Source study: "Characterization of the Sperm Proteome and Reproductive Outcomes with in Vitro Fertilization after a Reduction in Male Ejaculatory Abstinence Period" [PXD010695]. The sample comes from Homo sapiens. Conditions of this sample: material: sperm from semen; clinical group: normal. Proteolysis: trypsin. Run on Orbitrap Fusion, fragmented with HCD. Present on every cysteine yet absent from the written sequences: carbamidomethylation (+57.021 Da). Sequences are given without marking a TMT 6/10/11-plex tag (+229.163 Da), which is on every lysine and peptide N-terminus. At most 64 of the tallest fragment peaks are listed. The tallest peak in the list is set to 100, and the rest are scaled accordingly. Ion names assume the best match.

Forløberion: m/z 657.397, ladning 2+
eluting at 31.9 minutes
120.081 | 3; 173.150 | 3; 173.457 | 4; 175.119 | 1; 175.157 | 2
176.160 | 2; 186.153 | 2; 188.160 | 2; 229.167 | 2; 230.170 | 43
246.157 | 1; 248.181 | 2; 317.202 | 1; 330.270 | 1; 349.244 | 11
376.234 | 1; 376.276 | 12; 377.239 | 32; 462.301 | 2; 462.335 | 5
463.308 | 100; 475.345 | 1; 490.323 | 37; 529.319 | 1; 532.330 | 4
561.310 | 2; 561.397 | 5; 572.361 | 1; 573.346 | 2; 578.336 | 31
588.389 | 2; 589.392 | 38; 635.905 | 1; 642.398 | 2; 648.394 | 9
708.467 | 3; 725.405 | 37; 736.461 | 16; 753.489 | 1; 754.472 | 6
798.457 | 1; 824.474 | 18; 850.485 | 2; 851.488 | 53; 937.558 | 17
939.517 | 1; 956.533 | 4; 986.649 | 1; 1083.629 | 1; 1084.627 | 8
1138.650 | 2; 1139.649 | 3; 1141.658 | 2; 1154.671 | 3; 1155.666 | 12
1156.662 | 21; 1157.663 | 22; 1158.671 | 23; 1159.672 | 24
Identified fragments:
376.276: y1 +K
463.308: y2 +S
578.336: y3 +N[Deamidated]
725.405: y4 +F
824.474: y5 +V
937.558: y6 +L
377.239: b1 +F
490.323: b2 +L
589.392: b3 +V
736.461: b4 +F
851.488: b5 +N[Deamidated]
561.310: y3-NH3
349.244: a1
561.397: a3
708.467: a4
648.394: precursor-H2O^2+
120.081: immonium F
230.170: intact tag
Top hit: FLVFN[Deamidated]SK
Estimated probability: 99%
Not ruled out: none found
Modified residues: deamidation on N5 | Calculated monoisotopic mass: 1312.7797 Da | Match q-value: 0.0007 | Measured neutral mass: 1312.779 Da